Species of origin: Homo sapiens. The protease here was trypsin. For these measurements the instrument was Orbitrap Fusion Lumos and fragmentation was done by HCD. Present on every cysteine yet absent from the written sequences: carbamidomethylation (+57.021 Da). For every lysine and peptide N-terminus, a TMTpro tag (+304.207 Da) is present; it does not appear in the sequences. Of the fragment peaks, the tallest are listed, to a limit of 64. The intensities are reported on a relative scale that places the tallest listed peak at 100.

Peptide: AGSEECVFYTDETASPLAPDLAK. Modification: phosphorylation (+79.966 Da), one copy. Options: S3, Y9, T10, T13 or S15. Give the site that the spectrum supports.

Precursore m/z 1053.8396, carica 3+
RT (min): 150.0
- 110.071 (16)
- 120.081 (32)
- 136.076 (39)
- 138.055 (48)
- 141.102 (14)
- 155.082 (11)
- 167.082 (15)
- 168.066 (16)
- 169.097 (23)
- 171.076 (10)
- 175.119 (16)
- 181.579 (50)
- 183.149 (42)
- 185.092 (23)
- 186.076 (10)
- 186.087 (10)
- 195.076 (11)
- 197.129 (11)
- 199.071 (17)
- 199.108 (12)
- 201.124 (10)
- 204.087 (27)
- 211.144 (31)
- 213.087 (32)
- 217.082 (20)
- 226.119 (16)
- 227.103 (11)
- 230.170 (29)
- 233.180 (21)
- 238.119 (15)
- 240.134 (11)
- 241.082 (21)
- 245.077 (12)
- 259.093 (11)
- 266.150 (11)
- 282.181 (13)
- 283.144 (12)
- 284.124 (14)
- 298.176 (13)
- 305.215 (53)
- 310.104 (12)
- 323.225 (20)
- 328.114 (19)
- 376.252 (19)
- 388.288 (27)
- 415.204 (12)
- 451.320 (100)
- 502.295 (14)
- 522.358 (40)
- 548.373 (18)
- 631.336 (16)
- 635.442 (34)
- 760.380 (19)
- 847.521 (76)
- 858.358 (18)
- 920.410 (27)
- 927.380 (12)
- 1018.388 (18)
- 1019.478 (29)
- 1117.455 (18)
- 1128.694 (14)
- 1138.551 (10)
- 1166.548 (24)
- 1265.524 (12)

A modification at S3 accounts for b5 at 858.358, b6 at 1018.388 and b7 at 1117.455, whereas one at Y9 does not. On the basis of b5 at 858.358, b6 at 1018.388 and b7 at 1117.455, the site that fits is S3, not T10. For b5 at 858.358, b6 at 1018.388 and b7 at 1117.455, S3 gives a match and placement on T13 gives none. S3 is the site: AGS(ph)EECVFYTDETASPLAPDLAK.

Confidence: 99%
Assignments: 451.320: y1 | 522.358: y2 | 635.442: y3 | 847.521: y5 | 1128.694: y8 | 376.252: b1 | 858.358: b5 | 1018.388: b6 | 1117.455: b7 | 502.295: b3-H3PO4 | 631.336: b4-H3PO4 | 760.380: b5-H3PO4 | 920.410: b6-H3PO4 | 1019.478: b7-H3PO4 | 1166.548: b8-H3PO4 | 282.181: PLA internal | 284.124: APD internal | 298.176: SPL internal | 120.081: F immonium | 136.076: Y immonium | 305.215: tag ion